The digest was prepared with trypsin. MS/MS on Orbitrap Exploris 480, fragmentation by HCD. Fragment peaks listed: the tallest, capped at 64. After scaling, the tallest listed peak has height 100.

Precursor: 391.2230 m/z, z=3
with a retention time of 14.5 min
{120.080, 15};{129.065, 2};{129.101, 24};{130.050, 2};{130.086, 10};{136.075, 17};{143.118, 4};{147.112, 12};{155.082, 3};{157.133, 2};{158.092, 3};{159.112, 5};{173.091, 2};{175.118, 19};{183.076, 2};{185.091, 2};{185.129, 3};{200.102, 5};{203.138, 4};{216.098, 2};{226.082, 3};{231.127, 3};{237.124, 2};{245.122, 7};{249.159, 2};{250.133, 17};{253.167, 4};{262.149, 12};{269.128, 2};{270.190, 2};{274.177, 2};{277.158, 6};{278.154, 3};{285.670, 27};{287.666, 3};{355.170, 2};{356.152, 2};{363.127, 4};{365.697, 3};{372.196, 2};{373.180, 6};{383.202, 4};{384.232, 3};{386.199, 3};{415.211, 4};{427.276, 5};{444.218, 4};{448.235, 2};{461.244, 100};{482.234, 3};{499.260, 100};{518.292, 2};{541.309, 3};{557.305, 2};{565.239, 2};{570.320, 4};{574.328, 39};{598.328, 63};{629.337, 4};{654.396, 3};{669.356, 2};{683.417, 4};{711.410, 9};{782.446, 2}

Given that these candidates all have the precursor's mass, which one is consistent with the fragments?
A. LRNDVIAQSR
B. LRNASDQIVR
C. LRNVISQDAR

Best fit: A
The b and y ions that match come to 13 for A, 3 for B and 5 for C.

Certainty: 99%
Peak labels: 175.12 (y1), 262.15 (y2), 461.24 (y4), 231.13 (y4++), 574.33 (y5), 287.67 (y5++), 270.19 (b2), 384.23 (b3), 499.26 (b4), 250.13 (b4++), 598.33 (b5), 711.41 (b6), 782.45 (b7), 158.09 (y1-NH3), 245.12 (y2-NH3), 372.20 (y3-H2O), 373.18 (y3-NH3), 444.22 (y4-NH3), 557.31 (y5-NH3), 386.20 (y7-NH3++), 253.17 (b2-NH3), 482.23 (b4-NH3), 683.42 (a6), 157.13 (internal-IA-CO), 185.13 (internal-IA), 200.10 (internal-AQ), 216.10 (internal-QS)